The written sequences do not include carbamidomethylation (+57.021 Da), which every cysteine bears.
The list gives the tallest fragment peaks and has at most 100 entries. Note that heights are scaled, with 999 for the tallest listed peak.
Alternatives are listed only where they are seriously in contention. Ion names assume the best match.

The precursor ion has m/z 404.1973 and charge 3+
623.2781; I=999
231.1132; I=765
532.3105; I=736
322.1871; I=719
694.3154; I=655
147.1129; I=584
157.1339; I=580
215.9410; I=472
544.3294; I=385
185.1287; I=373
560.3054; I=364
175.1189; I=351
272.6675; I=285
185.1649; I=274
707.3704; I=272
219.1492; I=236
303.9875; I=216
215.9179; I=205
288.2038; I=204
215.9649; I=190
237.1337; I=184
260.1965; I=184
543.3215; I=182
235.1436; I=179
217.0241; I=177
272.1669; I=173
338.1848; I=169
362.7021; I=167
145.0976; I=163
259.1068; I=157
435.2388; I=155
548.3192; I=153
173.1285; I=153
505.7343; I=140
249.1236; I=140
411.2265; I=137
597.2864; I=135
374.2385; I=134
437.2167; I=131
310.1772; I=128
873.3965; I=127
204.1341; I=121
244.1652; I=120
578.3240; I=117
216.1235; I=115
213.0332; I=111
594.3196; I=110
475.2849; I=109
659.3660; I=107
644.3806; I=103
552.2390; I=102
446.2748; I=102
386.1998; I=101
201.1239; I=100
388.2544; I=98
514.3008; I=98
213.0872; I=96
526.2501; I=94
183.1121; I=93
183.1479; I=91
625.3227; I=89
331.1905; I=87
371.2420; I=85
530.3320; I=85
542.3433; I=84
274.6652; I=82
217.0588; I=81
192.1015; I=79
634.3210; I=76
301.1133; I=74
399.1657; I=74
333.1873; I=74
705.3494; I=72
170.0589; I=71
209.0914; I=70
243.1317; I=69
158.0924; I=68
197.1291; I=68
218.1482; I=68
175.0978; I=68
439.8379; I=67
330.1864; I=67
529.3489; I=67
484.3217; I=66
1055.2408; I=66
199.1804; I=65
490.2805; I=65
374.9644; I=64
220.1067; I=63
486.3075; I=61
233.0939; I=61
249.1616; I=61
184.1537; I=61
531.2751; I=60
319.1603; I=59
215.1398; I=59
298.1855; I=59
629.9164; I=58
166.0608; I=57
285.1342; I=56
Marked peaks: 147.11: y1, 310.18: y2, 411.23: y3, 526.25: y4, 597.29: y5, 873.40: y7, 505.73: y8^2+, 201.12: b2, 338.18: b3, 243.13: b4^2+, 183.11: b2-H2O, 173.13: a2
Call: TVHFEADTYK
P(correct): 0.90
Other contenders: nothing close
Modifications: none
Elemental formula: C55H79N13O18
Theoretical neutral mass: 1209.5666 Da
Explained intensity: 11%
Backbone bonds with an ion: 8 of 9
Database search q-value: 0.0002
Taxon: Bos taurus
Neutral mass: 1209.570 Da
Residues the ladder does not order: T1-V2
Probable co-eluting peptide: LAADDFR, charge 2, m/z 404.20; its peaks: 175.12: y1, 185.13: b2, 322.19: y2, 437.22: y3, 552.24: y4, 623.28: y5, 694.32: y6

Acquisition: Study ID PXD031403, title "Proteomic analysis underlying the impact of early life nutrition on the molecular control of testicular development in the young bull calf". The origin of the sample is Bos taurus. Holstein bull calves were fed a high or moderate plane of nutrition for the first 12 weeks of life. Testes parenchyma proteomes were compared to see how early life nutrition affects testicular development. Conditions of this sample: material: testes parenchyma. Digestion enzyme: trypsin. Mass spectrometer: Q Exactive. Fragmentation method: HCD.